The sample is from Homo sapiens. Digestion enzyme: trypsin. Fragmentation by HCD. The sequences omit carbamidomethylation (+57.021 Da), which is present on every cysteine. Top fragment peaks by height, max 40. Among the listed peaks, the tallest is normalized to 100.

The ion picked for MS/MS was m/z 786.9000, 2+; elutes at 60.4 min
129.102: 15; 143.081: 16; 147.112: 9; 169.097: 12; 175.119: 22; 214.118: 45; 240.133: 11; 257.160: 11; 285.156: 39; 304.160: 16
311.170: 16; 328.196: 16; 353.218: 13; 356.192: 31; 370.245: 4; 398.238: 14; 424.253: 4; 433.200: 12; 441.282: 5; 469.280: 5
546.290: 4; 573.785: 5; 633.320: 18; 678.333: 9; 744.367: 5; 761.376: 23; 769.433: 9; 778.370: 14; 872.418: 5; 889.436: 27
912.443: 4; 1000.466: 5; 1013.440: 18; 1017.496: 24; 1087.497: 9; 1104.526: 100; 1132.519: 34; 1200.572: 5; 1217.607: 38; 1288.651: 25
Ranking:
  AAAAALSQQQSLQ[Deamidated]ER (confidence 99%)
Chemical formula: C64H109N21O25
Monoisotopic mass: 1571.7903 Da
Mass error: -3.1 ppm
Intensity explained: 72%
Bond coverage: 13 of 14
Source protein: Splicing factor Cactin (CACTIN, Q8WUQ7)
Species: Homo sapiens
Measured neutral mass: 1571.785 Da
Order not fixed by the main ion series: none
Assigned peaks:
* 175.119 = y1
* 304.160 = y2
* 433.200 = y3
* 546.290 = y4
* 633.320 = y5
* 761.376 = y6
* 889.436 = y7
* 1017.496 = y8
* 1104.526 = y9
* 1217.607 = y10
* 1288.651 = y11
* 143.081 = b2
* 214.118 = b3
* 285.156 = b4
* 356.192 = b5
* 469.280 = b6
* 872.418 = y7-NH3
* 1000.466 = y8-NH3
* 1087.497 = y9-NH3
* 1200.572 = y10-NH3
* 257.160 = a4
* 328.196 = a5
* 441.282 = a6